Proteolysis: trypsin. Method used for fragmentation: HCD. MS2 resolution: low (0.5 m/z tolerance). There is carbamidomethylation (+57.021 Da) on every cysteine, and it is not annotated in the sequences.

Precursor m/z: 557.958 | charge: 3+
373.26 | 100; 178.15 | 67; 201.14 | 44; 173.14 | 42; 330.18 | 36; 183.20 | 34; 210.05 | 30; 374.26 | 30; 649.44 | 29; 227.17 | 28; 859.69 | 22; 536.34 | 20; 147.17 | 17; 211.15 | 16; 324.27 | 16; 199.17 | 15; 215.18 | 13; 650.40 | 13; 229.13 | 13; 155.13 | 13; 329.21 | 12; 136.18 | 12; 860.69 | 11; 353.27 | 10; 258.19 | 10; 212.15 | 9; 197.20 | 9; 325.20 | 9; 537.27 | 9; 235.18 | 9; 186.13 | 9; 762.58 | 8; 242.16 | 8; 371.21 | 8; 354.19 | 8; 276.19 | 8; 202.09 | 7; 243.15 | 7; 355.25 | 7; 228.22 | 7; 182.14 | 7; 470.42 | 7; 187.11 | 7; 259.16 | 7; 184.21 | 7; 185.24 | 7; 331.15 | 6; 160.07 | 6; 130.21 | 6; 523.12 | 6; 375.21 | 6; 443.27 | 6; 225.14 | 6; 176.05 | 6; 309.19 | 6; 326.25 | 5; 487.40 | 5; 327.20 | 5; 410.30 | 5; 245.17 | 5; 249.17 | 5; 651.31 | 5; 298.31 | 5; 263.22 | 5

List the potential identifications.
AEEIQGANPILYPEK, secure

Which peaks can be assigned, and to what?
imm. Y 136.18, y1 147.17, a2 173.14, b2-H2O 183.20, b2 201.14, y2-H2O 258.19, y2 276.19, b3 330.18, y3 373.26, y3 iso1 374.26, b4 443.27, y8(2+) 487.40, y4 536.34, y4 iso1 537.27, y5 649.44, y6 762.58

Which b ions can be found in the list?
b2, b3 and b4.

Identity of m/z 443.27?
The ion observed at m/z 443.27 is b4. It represents the first 4 residues (AEEI), charge 1+.